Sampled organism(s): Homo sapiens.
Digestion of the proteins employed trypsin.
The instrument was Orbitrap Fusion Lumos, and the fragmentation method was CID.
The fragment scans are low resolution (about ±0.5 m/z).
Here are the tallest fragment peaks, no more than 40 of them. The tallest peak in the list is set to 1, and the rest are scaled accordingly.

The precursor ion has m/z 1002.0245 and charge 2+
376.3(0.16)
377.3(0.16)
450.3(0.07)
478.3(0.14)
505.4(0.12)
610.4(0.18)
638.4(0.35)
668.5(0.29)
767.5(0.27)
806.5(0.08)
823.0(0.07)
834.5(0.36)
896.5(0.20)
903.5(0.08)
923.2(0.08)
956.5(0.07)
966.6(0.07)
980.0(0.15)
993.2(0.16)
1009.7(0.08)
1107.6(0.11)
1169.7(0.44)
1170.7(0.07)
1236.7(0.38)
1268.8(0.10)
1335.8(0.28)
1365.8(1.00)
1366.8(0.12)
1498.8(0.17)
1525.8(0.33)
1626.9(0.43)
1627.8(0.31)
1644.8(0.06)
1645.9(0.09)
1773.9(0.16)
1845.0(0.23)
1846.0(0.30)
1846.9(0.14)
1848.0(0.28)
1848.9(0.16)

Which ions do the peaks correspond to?
y1 at 376.3, b1 at 377.3, a2 at 450.3, b2 at 478.3, y2 at 505.4, a3 at 610.4, b3 at 638.4, y3 at 668.5, y4 at 767.5, a5 at 806.5, b5 at 834.5, y5 at 896.5, a6 at 966.6, precursor-H2O²⁺ at 993.2, y6 at 1009.7, b7 at 1107.6, y7 at 1169.7, y7+i at 1170.7, b8 at 1236.7, y8 at 1268.8, b9 at 1335.8, y9 at 1365.8, y9+i at 1366.8, b10 at 1498.8, y10 at 1525.8, y11 at 1626.9

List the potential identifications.
(tmt)-FTC(cam)PVC(cam)LEVYEK(tmt)
Match probability: 99%